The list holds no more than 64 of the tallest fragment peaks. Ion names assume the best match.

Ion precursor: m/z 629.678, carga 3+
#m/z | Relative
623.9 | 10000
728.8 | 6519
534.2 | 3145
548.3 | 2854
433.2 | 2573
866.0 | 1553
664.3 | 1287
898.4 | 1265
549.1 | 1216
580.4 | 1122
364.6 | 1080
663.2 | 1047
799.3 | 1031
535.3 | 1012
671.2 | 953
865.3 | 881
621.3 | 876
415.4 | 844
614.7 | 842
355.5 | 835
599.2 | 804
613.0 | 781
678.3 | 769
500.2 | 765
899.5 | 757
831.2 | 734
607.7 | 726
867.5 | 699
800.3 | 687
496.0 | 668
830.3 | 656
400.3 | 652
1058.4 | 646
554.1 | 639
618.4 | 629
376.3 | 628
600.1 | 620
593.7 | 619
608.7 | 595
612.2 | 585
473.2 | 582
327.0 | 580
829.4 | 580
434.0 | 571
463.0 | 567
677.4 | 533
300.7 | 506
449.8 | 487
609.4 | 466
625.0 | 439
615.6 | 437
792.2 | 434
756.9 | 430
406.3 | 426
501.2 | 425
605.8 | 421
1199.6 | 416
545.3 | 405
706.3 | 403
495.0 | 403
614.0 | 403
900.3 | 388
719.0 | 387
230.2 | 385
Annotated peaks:
376.3	y1 +K(+229.16)
433.2	y2 +G
534.2	y3 +T
671.2	y4 +H
829.4	y6 +TG
415.4	y6^2
500.2	b4
599.2	b5 +V
799.3	b7 +EA
400.3	b7^2
898.4	b8 +V
449.8	b8^2
1058.4	b9 +C(+57.02)
677.4	b12^2 +TGH
364.6	y5^2 or b6^2
580.4	y9^2 or b10^2
623.9	parent-H2O^3
434.0	y2 isotope
535.3	y3 isotope
800.3	b7 isotope
899.5	b8 isotope
Best hit: (+229.16)-AAGAVEAVC(+57.02)TGHTGK(+229.16)
Conf.: 99%
Molecular formula: C74[13C]8H137N21[15N]2O25S; Calculated monoisotopic mass: 1886.0086 Da; Intensity explained: 46%; Bond coverage: 9 of 14; Residues the ladder does not order: A1-A4, E6-A7, T10-G11

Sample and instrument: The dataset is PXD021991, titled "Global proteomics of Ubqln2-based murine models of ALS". The study covers Homo sapiens and Mus musculus. Protease used: trypsin. Precursor fragmentation: CID. Low-resolution MS/MS; allow 0.5 m/z on fragment masses.